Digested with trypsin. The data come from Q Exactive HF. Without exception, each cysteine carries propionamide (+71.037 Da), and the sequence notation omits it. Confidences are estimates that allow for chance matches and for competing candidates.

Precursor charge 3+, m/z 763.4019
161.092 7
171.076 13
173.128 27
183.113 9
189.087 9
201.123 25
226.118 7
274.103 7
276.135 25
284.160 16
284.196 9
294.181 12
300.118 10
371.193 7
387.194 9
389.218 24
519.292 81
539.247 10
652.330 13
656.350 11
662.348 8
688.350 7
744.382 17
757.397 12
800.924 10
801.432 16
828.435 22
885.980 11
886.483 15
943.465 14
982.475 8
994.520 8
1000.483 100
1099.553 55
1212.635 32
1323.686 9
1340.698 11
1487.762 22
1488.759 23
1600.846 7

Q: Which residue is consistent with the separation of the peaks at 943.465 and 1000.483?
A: The distance between the peaks is 57.018, which fits the residue mass of glycine (G), 57.021.

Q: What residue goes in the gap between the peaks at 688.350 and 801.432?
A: It works out to 113.082, which fits leucine or isoleucine (L/I) (residue mass 113.084).

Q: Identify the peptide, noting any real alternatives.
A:
  LSTSEGLIFQLVGDATHPQFK, probability 0.99

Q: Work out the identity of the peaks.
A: 161.092 (ST-CO internal), 171.076 (ST-H2O internal), 173.128 (a2), 183.113 (b2-H2O), 189.087 (ST internal), 201.123 (b2), 226.118 (PQ internal), 274.103 (SEG internal), 276.135 (FQ internal), 284.160 (b3-H2O), 284.196 (GLI internal), 294.181 (y2), 371.193 (b4-H2O), 389.218 (IFQ internal), 519.292 (y4), 656.350 (y5), 688.350 (b7), 744.382 (y13++), 757.397 (y6), 800.924 (y14++), 801.432 (b8), 828.435 (y7), 885.980 (y16++), 886.483 (y16++ isotope), 943.465 (y8), 982.475 (y9-H2O), 1000.483 (y9), 1099.553 (y10), 1212.635 (y11), 1340.698 (y12), 1487.762 (y13), 1488.759 (y13 isotope), 1600.846 (y14)

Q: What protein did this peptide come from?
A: Isochorismatase domain-containing protein 2 (ISOC2, Q32KX0), residues 157 to 177.

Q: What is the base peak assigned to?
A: You are looking at y9 at m/z 1000.483, which corresponds to the last 9 residues (GDATHPQFK), charge 1+.